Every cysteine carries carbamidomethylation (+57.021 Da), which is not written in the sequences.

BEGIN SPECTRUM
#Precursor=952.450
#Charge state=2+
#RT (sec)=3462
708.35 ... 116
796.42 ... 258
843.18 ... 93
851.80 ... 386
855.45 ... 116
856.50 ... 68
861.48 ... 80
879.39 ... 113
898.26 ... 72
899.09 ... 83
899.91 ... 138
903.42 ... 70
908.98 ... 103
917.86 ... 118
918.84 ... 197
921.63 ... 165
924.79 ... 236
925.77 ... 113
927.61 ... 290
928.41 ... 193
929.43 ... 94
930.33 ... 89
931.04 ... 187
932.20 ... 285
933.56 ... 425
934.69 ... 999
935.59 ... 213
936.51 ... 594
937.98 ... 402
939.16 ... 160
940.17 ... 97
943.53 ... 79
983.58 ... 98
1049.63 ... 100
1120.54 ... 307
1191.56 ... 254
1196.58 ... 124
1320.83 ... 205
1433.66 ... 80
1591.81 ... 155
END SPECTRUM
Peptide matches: {"SPQGTIEAHQFSNSSWK": "firm, 99%"}
Elemental formula: C83H122N24O28
Calculated monoisotopic mass: 1902.8860 Da
Intensity explained: 26%
Protein match: Protein DOA1 (DOA1, P36037)
Position in protein: 345-361
Ion assignments: 1120.54 -> y9; 796.42 -> y14++; 1191.56 -> y10; 1591.81 -> y14; 1196.58 -> b11; 855.45 -> y7; 708.35 -> y6; 879.39 -> b16++; 908.98 -> y16++; 1049.63 -> b10; 983.58 -> y8; 1433.66 -> y12; 943.53 -> p-H2O++; 903.42 -> b9-H2O; 856.50 -> y7 isotope

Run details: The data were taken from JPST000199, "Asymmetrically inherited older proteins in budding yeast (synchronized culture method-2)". The sample was taken from Saccharomyces cerevisiae. The proteins had been digested by trypsin. The experiment used LTQ Orbitrap as its mass spectrometer. Fragment m/z values are accurate only to about 0.5.